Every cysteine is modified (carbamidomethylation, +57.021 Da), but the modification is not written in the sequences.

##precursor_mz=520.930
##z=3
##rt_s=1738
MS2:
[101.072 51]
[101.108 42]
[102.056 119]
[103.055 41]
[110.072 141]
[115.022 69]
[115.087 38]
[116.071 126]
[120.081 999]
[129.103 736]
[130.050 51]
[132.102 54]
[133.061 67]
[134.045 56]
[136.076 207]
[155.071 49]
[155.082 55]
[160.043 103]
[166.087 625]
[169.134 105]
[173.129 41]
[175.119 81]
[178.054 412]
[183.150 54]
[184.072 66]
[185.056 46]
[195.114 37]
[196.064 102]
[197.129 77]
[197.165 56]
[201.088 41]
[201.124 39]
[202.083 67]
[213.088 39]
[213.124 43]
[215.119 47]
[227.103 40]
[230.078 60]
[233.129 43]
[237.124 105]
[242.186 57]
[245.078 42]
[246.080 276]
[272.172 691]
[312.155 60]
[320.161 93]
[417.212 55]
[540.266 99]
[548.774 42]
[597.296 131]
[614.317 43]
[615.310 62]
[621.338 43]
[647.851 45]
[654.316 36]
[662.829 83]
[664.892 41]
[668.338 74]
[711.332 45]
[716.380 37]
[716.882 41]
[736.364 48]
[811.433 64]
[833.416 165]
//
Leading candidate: KLEENNPDRVEAF
How sure: 99%
Calculated mass: 1559.7580 Da
Intensity explained: 37%
Observed mass: 1559.768 Da
Stretches of unproven order: K1-L2, E3-N5, V10-E11
Matched peaks: a1 at 101.11; imm(E) at 102.06; imm(F) at 120.08; y1 at 166.09; y2 at 237.12; b2 at 242.19; y7 2+ at 417.21; b9-NH3 2+ at 540.27; b9 2+ at 548.77; PDRVE internal at 597.30; b5 at 614.32; y5 at 621.34; b11-NH3 2+ at 654.32; b11 2+ at 662.83; PDRVEA internal at 668.34; b6-NH3 at 711.33; y6 at 736.36; y7 at 833.42

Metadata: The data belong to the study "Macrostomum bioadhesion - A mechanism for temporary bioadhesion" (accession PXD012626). The material is from Macrostomum lignano. Footprint, tail tissue or PNA pull-down proteins reduced (DTT), alkylated (iodoacetamide), digested with trypsin, chymotrypsin, V8, LysC or LysN, ZipTip C18 cleanup; nano-HPLC C18 column coupled to Q Exactive. The sample: strain: DV1; material: tail tissue; extract: deglycosylated. Protein digestion was performed with Lys-N. Tandem mass spectra were obtained on Q Exactive by means of HCD fragmentation.